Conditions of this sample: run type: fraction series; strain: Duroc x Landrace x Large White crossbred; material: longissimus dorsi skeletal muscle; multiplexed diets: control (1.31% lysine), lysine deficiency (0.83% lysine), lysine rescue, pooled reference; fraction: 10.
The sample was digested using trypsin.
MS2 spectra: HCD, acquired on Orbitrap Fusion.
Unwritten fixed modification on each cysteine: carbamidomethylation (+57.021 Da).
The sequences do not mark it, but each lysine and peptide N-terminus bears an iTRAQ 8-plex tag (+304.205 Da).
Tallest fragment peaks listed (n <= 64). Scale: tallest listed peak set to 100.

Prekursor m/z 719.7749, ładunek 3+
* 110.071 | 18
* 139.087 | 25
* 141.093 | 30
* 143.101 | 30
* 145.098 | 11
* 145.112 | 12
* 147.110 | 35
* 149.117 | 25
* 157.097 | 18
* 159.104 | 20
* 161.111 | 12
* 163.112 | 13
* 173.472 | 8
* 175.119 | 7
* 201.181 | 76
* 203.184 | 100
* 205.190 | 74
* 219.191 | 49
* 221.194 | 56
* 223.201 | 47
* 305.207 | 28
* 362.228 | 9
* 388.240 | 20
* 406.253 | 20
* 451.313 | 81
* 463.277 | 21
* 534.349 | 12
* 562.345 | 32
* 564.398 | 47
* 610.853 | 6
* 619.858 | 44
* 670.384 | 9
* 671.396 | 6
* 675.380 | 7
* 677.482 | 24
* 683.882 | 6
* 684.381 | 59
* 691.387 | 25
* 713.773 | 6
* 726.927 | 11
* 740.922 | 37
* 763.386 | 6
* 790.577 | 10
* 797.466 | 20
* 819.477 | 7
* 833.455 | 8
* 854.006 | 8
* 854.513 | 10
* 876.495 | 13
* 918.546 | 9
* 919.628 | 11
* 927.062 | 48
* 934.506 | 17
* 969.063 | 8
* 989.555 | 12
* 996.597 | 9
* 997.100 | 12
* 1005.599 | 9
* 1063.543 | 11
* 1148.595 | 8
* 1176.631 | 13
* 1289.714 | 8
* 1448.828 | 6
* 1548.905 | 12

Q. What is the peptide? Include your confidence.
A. TGVEKDEIILK (confidence 0.99)

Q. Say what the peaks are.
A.
ion	m/z
b1	406.253
y1	451.313
b2	463.277
a3	534.349
b3	562.345
y2	564.398
b6-H2O²⁺	610.853
b6²⁺	619.858
b7-H2O²⁺	675.380
y3	677.482
b7²⁺	684.381
b4	691.387
precursor-H2O³⁺	713.773
b8²⁺	740.922
b9²⁺	797.466
b10²⁺	854.006
b10²⁺ iso1	854.513

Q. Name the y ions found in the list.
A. y1, y2 and y3.

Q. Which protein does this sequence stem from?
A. Titin (A0A480SN35), residues 6448 to 6458 (shared; other genes: 18).

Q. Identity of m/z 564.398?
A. At m/z 564.398: y2, corresponding to the last 2 residues (LK), charge 1+.